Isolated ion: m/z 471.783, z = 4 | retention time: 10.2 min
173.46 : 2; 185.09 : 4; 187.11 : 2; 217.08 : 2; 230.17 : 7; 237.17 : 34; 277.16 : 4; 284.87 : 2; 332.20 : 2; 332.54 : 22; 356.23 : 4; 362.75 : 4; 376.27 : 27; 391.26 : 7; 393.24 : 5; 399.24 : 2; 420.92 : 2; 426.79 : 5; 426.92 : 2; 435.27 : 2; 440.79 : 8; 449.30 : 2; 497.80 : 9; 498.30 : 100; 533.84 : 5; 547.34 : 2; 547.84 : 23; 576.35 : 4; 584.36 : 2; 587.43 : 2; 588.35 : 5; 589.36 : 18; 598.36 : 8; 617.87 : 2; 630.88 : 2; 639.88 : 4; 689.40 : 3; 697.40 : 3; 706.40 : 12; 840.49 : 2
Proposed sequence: (+229.16)-K(+229.16)HGVDVTTDPK(+229.16)
Match confidence: very strong
Modified residues: a TMT 6/10/11-plex tag on the N-terminus, a TMT 6/10/11-plex tag on K1 and a TMT 6/10/11-plex tag on K11 | Formula: C75[13C]12H145N18[15N]3O24 | Intensity explained: 81% | Bond coverage: 10 of 10 | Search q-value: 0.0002 | Precursor neutral mass: 1883.103 Da
Interpreted peaks: 217.08 TD internal, 230.17 whole tag, 237.17 y2^2+, 332.54 b5^3+, 362.75 b2^2+, 376.27 y1, 391.26 b3^2+, 399.24 b7^3+, 440.79 b4^2+, 498.30 b5^2+, 547.84 b6^2+, 587.43 b1, 588.35 y3, 589.36 b7-H2O^2+, 598.36 b7^2+, 639.88 b8-H2O^2+, 689.40 y4, 697.40 b9-H2O^2+, 706.40 b9^2+

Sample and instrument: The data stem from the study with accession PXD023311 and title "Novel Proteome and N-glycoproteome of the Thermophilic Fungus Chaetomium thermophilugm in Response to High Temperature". Origin (species): Thermochaetoides thermophila. Experimental condition: strain: CGMCC 3.17990; material: mycelium; medium: CCM medium; time: 3 days growth; temperature: 30, 50 and 55 °C mixed in one TMT set; fraction: 3. Protease for the digest: trypsin. Recorded with HCD fragmentation (instrument: Q Exactive Plus).